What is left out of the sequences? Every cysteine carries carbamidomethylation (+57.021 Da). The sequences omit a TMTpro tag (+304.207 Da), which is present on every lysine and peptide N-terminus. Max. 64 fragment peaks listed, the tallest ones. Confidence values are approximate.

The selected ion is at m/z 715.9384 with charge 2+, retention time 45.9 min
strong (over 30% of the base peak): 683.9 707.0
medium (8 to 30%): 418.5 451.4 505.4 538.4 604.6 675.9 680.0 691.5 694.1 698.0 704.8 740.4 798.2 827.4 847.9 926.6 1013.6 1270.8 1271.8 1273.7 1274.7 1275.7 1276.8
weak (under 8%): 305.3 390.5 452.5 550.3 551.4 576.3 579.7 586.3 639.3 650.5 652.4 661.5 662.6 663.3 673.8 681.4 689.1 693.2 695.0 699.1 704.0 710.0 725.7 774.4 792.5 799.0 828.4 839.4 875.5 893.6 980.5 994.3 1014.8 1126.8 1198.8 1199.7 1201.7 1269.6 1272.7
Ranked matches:
1) LSVSTTSK	0.99
Mods: only the fixed ones | Precursor mass error: -1.0 ppm | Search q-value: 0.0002 | Taxon: Homo sapiens | Precursor neutral mass: 1429.862 Da
Ions assigned: parent-H2O²⁺ (707.0), y7 (1013.6), y5 (827.4), b1 (418.5), y1 (451.4), b3 (604.6), y2 (538.4), y4 (740.4), y6 (926.6), b4 (691.5), b2 (505.4), y3 (639.3), b6 (893.6), a1 (390.5), y7 M+1 (1014.8), b5 (792.5), b7 (980.5), y1 M+1 (452.5), y5 M+1 (828.4), b6-H2O (875.5), b5-H2O (774.4)

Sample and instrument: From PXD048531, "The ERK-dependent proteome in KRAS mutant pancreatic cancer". Source organism: Homo sapiens. Conditions of this sample: material: cultured cells; health: pancreatic ductal adenocarcinoma (KRAS mutant); extract: total peptides (global proteome); multiplexed conditions: SCH772984 1 uM vs vehicle (DMSO), 1 h and 24 h; fraction: 16. Digestion of the proteins employed trypsin. Instrument and fragmentation method: Orbitrap Fusion Lumos, CID. Fragments were measured at unit resolution, so match them within 0.5 m/z.